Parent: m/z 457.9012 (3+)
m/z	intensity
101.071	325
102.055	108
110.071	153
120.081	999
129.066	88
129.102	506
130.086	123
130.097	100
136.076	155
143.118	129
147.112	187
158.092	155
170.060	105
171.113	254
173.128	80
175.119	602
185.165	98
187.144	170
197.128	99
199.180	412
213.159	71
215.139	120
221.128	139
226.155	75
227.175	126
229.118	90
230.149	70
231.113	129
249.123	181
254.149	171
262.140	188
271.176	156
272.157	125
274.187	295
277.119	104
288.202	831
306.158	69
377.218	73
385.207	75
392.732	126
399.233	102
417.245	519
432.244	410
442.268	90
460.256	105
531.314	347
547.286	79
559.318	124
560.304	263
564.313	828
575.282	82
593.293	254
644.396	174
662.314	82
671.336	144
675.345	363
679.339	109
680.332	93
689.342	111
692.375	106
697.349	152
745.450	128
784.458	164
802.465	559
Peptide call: KTFTDSQFEIR
Reliability: 0.99
Modified residues: none
Precursor error: -0.9 ppm
From protein: IP13307p (CG15415, Q4V527)
Protein positions: 272-282
Fragment annotation:
175.119 → y1
288.202 → y2
417.245 → y3
564.313 → y4
692.375 → y5
230.149 → b2
377.218 → b3
593.293 → b5
158.092 → y1-NH3
271.176 → y2-NH3
399.233 → y3-H2O
547.286 → y4-NH3
675.345 → y5-NH3
460.256 → b4-H2O
575.282 → b5-H2O
662.314 → b6-H2O
221.128 → int(TF-CO)
231.113 → int(TF-H2O)
249.123 → int(TF)
277.119 → int(FE)
101.071 → immonium Q
102.055 → immonium E
120.081 → immonium F

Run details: The biological material was derived from Drosophila melanogaster. Protease: trypsin. Acquisition details: instrument Q Exactive, fragmentation HCD.